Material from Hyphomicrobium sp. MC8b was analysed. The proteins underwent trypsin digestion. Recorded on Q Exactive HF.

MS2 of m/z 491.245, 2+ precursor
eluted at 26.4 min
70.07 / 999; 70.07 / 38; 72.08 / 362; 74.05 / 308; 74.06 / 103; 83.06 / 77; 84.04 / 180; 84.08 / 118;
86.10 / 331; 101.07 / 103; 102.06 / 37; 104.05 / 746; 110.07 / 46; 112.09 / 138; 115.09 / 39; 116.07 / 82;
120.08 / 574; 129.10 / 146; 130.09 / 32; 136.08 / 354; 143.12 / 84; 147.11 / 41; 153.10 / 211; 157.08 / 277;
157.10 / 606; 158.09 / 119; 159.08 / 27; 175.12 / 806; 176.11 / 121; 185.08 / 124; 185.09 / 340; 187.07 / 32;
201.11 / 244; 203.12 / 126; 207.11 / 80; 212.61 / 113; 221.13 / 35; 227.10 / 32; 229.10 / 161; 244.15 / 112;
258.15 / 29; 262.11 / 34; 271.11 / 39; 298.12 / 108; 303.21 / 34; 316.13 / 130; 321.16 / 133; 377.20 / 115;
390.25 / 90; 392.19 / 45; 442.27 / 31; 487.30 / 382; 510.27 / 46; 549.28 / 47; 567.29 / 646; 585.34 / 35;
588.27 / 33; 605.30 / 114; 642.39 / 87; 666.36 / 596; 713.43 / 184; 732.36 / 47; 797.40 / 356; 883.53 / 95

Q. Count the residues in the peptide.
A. Residues: 9.

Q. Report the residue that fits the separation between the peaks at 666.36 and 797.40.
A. The spacing comes out at 131.04. That corresponds to methionine (M), residue mass 131.04.

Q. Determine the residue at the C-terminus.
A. Arginine, written R.

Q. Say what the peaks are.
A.
ion	m/z
y1 +R	175.12
y4 +TAY	510.27
y5 +G	567.29
y6 +V	666.36
y7 +M	797.40
b2 +SP	185.09
b3 +M	316.13
y1-NH3	158.09
y2-NH3	321.16
y3-NH3	392.19
y5-H2O	549.28
b3-H2O	298.12
a2	157.10
int GT	159.08
int PM-CO	201.11
int PM	229.10
int VGT	258.15
P immonium	70.07
V immonium	72.08
T immonium	74.06
M immonium	104.05
R-NH3 immonium	112.09
Y immonium	136.08

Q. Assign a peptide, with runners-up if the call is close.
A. {"SPMVGTAYR": 0.99}

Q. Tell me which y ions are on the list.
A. y1, y4, y5, y6 and y7.